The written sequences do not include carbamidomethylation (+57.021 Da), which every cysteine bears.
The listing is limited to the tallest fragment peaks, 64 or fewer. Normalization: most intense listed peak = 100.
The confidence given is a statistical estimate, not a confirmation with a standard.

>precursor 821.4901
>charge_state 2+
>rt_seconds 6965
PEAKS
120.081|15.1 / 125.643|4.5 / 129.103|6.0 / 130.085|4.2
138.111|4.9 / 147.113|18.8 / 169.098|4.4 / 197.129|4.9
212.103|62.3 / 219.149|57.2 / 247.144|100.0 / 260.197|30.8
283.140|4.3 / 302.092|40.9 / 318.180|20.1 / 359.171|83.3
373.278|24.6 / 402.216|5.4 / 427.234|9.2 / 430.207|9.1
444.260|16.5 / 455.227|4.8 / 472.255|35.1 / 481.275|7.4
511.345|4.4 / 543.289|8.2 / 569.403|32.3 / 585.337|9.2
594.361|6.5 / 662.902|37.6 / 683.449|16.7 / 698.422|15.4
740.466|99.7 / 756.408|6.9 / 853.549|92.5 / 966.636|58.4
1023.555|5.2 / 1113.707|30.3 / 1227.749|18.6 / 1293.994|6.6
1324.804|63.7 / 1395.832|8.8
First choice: VFAPNFILGNPVILK (prob. 99%)
PTMs: none | Molecular formula: C81H128N18O18 | Calculated monoisotopic mass: 1640.9654 Da | Intensity explained: 88% | Bond coverage: 12 of 14 | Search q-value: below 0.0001
Labelled peaks: 147.113 y1, 260.197 y2, 373.278 y3, 569.403 y5, 683.449 y6, 740.466 y7, 853.549 y8, 966.636 y9, 1113.707 y10, 1227.749 y11, 1324.804 y12, 662.902 y12^2, 1395.832 y13, 698.422 y13^2, 247.144 b2, 318.180 b3, 129.103 y1-H2O, 130.085 y1-NH3, 219.149 a2, 169.098 int(AP), 197.129 int(PV), 212.103 int(PN), 283.140 int(APN), 359.171 int(PNF), 430.207 int(FAPN), 472.255 int(PNFI), 585.337 int(PNFIL), 120.081 immonium F

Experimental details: Experimental condition: organism: Liquorilactobacillus hordei; strain: TMW 1.1822; material: whole culture cells; treatment: none (single culture); time: 10 hour; medium: water kefir medium. Proteins were cut into peptides with trypsin. The fragmentation method was HCD, and the measurements were made on Q Exactive HF.